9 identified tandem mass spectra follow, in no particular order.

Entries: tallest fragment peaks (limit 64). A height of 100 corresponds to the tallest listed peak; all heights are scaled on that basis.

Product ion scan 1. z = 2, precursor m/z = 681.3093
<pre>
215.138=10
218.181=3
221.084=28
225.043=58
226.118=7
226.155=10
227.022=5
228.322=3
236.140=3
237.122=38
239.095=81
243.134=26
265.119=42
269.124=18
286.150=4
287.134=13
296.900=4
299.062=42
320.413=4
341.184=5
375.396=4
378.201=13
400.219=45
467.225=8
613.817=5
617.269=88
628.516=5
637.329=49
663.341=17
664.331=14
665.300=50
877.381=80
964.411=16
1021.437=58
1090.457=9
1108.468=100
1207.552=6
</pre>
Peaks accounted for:
- y_6+, 665.300
- y_8+ +PD, 877.381
- y_9+ +S, 964.411
- y_10+ +G, 1021.437
- y_11+ +S, 1108.468
- y_12+ +V, 1207.552
- b_4+, 341.184
- y_11-H2O+, 1090.457
- b_3-H2O+, 236.140
- b_6-H2O+, 467.225
- a_3+, 226.155
Likeliest peptide: GPVSGSPDSMNASR
Certainty: high

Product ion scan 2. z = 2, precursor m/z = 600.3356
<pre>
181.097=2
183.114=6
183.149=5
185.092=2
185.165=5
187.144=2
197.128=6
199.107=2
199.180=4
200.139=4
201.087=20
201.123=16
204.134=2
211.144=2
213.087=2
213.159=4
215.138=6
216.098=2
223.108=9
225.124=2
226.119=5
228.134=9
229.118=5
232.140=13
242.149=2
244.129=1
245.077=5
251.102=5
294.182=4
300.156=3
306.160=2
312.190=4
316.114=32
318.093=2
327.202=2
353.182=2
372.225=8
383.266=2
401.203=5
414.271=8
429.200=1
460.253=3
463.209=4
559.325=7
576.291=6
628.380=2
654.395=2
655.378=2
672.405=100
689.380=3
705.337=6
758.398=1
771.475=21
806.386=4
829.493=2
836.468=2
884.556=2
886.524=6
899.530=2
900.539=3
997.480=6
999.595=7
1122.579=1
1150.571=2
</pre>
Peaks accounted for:
- y_6+, 672.405
- y_7+ +V, 771.475
- y_8+ +L, 884.556
- y_9+ +D, 999.595
- b_2+ +AE, 201.087
- b_3+ +D, 316.114
- b_4+ +L, 429.200
- y_6-H2O+, 654.395
- y_6-NH3+, 655.378
- a_4+, 401.203
- internal-PT-H2O, 181.097
- internal-LV-CO, 185.165
- internal-TL-CO, 187.144
- internal-VP, 197.128
- internal-PT, 199.107
- internal-DL-CO, 201.123
- internal-LV, 213.159
- internal-TL, 215.138
- internal-DL, 229.118
- internal-ED, 245.077
- internal-PTL-H2O, 294.182
- internal-PTL, 312.190
Likeliest peptide: AEDLVPTLVSR
Certainty: high

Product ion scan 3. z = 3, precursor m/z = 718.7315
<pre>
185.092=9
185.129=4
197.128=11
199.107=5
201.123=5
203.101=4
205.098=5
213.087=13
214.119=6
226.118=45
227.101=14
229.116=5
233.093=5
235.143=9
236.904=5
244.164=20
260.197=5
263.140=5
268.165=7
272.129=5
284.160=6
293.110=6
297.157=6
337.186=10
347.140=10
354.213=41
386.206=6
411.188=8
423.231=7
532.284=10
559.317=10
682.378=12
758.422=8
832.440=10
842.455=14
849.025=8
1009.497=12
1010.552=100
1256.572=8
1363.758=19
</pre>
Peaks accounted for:
- y_5+, 559.317
- y_8+ +PVS, 842.455
- y_10+ +PA, 1010.552
- y_13+ +PQK, 1363.758
- y_13++, 682.378
- b_2+ +LA, 185.129
- internal-APV, 268.165
- internal-VPS, 284.160
- internal-PQK, 354.213
- internal-PSPE, 411.188
Likeliest peptide: LAPVPSPEPQKPAPVSPESVK
Certainty: high

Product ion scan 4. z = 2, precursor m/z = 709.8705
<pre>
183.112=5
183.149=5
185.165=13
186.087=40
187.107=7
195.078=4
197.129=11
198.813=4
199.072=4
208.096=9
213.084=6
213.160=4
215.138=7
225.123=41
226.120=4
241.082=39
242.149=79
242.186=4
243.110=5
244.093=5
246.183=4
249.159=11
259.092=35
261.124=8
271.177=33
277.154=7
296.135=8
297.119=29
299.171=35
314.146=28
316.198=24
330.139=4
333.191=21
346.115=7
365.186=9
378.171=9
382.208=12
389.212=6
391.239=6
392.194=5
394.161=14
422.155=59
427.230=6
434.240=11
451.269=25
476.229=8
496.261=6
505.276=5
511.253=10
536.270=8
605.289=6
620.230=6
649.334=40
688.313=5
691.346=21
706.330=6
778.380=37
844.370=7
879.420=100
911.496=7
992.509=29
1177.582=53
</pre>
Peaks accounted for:
- y_3+ +MIK, 391.239
- y_4+ +N, 505.276
- y_6+ +GS, 649.334
- y_7+ +E, 778.380
- y_8+ +T, 879.420
- y_9+ +I, 992.509
- y_11+ +GQ, 1177.582
- b_2+ +LQ, 242.149
- b_3+ +G, 299.171
- b_4+ +Q, 427.230
- y_2-H2O+, 242.186
- b_2-NH3+, 225.123
- a_3+, 271.177
- internal-QG, 186.087
- internal-IT-H2O, 197.129
- internal-IT, 215.138
- internal-QGQ, 314.146
Likeliest peptide: LQGQITEGSNMIK
Certainty: very high

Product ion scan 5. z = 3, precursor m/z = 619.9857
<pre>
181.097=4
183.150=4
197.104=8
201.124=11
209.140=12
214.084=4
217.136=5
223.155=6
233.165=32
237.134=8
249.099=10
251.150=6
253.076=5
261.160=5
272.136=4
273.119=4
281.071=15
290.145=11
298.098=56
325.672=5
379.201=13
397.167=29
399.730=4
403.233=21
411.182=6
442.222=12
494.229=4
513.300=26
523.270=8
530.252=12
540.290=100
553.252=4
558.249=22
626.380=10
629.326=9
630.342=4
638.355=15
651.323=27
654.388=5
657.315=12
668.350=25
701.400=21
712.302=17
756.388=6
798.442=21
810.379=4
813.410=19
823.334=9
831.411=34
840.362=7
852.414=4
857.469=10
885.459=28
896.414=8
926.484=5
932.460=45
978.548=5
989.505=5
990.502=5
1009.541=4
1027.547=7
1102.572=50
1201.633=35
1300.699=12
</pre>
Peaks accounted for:
- y_2+ +DR, 290.145
- y_3+ +I, 403.233
- y_4+ +H, 540.290
- y_5+ +Q, 668.350
- y_6+ +Y, 831.411
- y_7+ +T, 932.460
- y_8++ +I, 523.270
- y_9+ +G, 1102.572
- y_10+ +V, 1201.633
- y_11+ +V, 1300.699
- b_2+ +FI, 261.160
- b_4+ +C[Carbamidomethyl]H, 558.249
- b_5+ +V, 657.315
- b_6+ +V, 756.388
- b_7+ +G, 813.410
- b_8+ +I, 926.484
- b_9+ +T, 1027.547
- y_2-H2O+, 272.136
- y_2-NH3+, 273.119
- y_5-NH3+, 651.323
- y_5-H2O++, 325.672
- b_9-H2O+, 1009.541
- a_2+, 233.165
- a_4+, 530.252
- a_5+, 629.326
- internal-HV-CO, 209.140
- internal-HI-CO, 223.155
- internal-HV, 237.134
- internal-HI, 251.150
- internal-C[Carbamidomethyl]H, 298.098
- internal-C[Carbamidomethyl]HV, 397.167
- internal-IC[Carbamidomethyl]H, 411.182
Likeliest peptide: FIC[Carbamidomethyl]HVVGITYQHIDR
Certainty: very high

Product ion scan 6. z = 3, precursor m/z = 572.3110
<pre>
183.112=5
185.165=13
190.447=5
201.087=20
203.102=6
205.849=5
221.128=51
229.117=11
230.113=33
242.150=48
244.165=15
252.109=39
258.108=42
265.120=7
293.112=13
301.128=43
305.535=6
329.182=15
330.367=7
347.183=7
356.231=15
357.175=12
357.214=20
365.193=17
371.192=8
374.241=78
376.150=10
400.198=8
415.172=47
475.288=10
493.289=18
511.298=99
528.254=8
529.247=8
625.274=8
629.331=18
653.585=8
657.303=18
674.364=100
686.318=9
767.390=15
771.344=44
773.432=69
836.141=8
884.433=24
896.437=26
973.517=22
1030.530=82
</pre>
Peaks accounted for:
- y_3+ +VQK, 374.241
- y_6+ +RDQ, 773.432
- y_8++ +VL, 493.289
- b_2+ +TQ, 230.113
- y_3-H2O+, 356.231
- y_3-NH3+, 357.214
Likeliest peptide: TQQTRDVLRDQVQK
Certainty: high

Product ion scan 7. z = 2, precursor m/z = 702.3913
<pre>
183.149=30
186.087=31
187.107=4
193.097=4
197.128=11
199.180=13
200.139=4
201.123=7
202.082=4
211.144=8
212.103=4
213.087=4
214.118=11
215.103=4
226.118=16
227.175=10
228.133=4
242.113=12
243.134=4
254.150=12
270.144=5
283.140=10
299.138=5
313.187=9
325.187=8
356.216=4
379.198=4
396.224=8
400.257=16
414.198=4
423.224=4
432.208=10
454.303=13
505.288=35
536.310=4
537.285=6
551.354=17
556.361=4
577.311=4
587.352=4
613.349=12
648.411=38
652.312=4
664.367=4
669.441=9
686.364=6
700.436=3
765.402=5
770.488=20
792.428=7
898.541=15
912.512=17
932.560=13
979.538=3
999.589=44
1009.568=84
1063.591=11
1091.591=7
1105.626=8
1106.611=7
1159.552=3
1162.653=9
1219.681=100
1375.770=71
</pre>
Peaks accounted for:
- y_4+, 454.303
- y_5+ +P, 551.354
- y_6+ +P, 648.411
- y_10+, 932.560
- y_11+ +M, 1063.591
- y_12+ +V, 1162.653
- b_3+ +SGP, 242.113
- a_3+, 214.118
Likeliest peptide: SGPVMGGGLPPPPIK
Certainty: high

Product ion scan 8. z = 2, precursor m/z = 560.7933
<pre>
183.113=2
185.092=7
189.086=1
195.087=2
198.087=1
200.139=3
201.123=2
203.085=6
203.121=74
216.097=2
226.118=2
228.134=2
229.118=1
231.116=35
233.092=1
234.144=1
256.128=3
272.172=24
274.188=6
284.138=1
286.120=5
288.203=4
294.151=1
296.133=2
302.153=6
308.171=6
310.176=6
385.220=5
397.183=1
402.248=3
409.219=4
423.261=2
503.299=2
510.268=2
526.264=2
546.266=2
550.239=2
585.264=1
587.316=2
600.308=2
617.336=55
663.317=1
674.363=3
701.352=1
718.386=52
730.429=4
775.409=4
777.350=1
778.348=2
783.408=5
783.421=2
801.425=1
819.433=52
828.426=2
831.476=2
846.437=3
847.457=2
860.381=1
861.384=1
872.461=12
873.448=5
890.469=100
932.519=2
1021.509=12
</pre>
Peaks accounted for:
- y_2+ +LR, 288.203
- y_3+ +N, 402.248
- y_4+ +T, 503.299
- y_6+ +GG, 617.336
- y_7+ +T, 718.386
- y_8+ +T, 819.433
- y_9+ +A, 890.469
- y_10+ +M, 1021.509
- b_2+ +VM, 231.116
- b_3+ +A, 302.153
- y_3-NH3+, 385.220
- y_6-NH3+, 600.308
- y_7-NH3+, 701.352
- y_8-H2O+, 801.425
- y_9-H2O+, 872.461
- y_9-NH3+, 873.448
- a_2+, 203.121
- internal-TN-H2O, 198.087
- internal-NL-CO, 200.139
- internal-MA, 203.085
- internal-TN, 216.097
- internal-NL, 228.134
Likeliest peptide: VMATTGGTNLR
Certainty: very high

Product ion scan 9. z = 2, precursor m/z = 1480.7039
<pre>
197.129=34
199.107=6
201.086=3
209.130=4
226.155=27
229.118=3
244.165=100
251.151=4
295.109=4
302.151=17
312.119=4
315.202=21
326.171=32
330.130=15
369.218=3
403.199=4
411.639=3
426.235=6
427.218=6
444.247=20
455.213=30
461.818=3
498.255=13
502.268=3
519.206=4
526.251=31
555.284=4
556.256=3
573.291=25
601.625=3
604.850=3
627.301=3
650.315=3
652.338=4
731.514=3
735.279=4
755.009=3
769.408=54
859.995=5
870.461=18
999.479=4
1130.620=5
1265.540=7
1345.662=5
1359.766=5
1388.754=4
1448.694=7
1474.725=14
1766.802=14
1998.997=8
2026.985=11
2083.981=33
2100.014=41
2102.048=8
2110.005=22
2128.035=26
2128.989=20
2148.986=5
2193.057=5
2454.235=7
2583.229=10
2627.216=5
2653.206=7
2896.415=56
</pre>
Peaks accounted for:
- y_2+ +PK, 244.165
- y_3+ +A, 315.202
- y_4+ +E, 444.247
- y_5+ +E, 573.291
- y_7+ +PV, 769.408
- y_8+ +T, 870.461
- y_10+ +FL, 1130.620
- y_2-H2O+, 226.155
- y_4-H2O+, 426.235
- y_4-NH3+, 427.218
- y_5-H2O+, 555.284
- y_5-NH3+, 556.256
- b_3-H2O+, 302.151
- b_4-CH4SO+, 403.199
- b_5-CH4SO+, 502.268
- b_13-CH4SO+, 1345.662
- b_16-CH4SO+, 1766.802
- internal-EEA-H2O, 312.119
- internal-PVE, 326.171
- internal-EEA, 330.130
- internal-PVEE, 455.213
- internal-PVEEA, 526.251
Likeliest peptide: ATFM[Oxidation]VGSYGPRPEEYEFLTPVEEAPK
Certainty: high

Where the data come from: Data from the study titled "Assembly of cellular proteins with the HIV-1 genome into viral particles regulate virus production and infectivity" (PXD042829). The sample was sourced from Homo sapiens. enzyme=trypsin. For these measurements the instrument was Q Exactive. Where isotope peaks gave a fragment's charge, it was converted to its singly charged m/z.